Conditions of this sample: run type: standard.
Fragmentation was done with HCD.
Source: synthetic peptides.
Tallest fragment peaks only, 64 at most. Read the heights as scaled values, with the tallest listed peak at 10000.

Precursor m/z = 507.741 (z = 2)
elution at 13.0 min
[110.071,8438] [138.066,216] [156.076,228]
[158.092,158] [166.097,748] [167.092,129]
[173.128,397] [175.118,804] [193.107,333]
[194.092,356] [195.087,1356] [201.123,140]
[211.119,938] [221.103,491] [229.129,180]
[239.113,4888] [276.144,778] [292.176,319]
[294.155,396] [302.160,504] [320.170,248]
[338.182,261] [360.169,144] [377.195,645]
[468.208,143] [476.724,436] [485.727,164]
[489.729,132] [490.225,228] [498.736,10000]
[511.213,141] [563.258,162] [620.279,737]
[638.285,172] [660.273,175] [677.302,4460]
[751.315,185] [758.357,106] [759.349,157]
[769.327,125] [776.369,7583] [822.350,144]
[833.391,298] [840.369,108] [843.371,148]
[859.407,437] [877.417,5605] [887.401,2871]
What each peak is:
* 175.118 = y1+
* 377.195 = y3+
* 563.258 = y5+
* 620.279 = y6+
* 677.302 = y7+
* 776.369 = y8+
* 877.417 = y9+
* 239.113 = b2+
* 338.182 = b3+
* 638.285 = b7+
* 769.327 = b8+
* 840.369 = b9+
* 158.092 = y1-NH3+
* 229.129 = y2-NH3+
* 360.169 = y3-NH3+
* 660.273 = y7-NH3+
* 758.357 = y8-H2O+
* 759.349 = y8-NH3+
* 859.407 = y9-H2O+
* 221.103 = b2-H2O+
* 320.170 = b3-H2O+
* 751.315 = b8-H2O+
* 822.350 = b9-H2O+
* 211.119 = a2+
* 498.736 = precursor-H2O++
* 173.128 = internal TV-CO
* 201.123 = internal TV
* 110.071 = immonium H
Sequences that fit:
1. HTVGGGEMAR - firm, 99%
Monoisotopic mass: 1013.4713 Da; Share of listed intensity explained: 83%; Cleavages seen: 8 of 9; Observed mass: 1013.467 Da; Order not fixed by the main ion series: G6-E7